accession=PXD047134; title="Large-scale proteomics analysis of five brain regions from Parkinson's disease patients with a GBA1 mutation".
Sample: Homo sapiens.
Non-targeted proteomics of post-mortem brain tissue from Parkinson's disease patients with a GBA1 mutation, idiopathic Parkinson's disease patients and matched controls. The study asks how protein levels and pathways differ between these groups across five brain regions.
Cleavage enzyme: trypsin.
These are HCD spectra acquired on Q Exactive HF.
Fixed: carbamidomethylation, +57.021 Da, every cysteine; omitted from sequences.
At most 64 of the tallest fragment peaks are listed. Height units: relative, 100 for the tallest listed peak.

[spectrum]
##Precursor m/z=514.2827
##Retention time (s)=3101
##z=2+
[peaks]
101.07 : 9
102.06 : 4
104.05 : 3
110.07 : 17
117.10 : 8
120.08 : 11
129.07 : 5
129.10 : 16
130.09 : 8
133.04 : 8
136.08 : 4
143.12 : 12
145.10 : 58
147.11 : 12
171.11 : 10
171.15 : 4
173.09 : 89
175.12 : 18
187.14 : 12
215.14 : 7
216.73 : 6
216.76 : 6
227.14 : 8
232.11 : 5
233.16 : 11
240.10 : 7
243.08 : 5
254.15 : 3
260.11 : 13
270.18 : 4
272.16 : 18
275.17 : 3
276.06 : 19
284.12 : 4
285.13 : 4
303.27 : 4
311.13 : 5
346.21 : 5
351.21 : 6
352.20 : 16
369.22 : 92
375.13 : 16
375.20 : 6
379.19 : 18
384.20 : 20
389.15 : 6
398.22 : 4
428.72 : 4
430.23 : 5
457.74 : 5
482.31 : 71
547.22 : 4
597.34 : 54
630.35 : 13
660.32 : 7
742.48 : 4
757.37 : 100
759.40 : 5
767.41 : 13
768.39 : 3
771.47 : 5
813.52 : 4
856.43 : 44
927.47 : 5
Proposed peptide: IFHSLGPEK (90%)
PTMs: none
Formula: C48H74N12O13
Calculated monoisotopic mass: 1026.5498 Da
Mass error: +1.0 ppm
Matched intensity: 17%
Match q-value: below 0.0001
Protein: Synapsin-3 (SYN3, O14994)
Species: Homo sapiens
Residues whose order the peaks leave open: G6-E8
What each peak is: {"imm E": 102.06, "imm H": 110.07, "imm F": 120.08, "y1-H2O": 129.10, "y1-NH3": 130.09, "y1": 147.11, "a2": 233.16, "y5^2": 272.16, "y7-H2O^2": 375.20, "y7^2": 384.20, "b3": 398.22, "y4": 430.23, "y8^2": 457.74, "y6": 630.35, "y7": 767.41}
Another precursor seems to contribute: TAVCDIPPR/2 at m/z 514.76, with b2 173.09, y1 175.12, y3 369.22, y4 482.31, b5 547.22, y5 597.34, y6 757.37, y7 856.43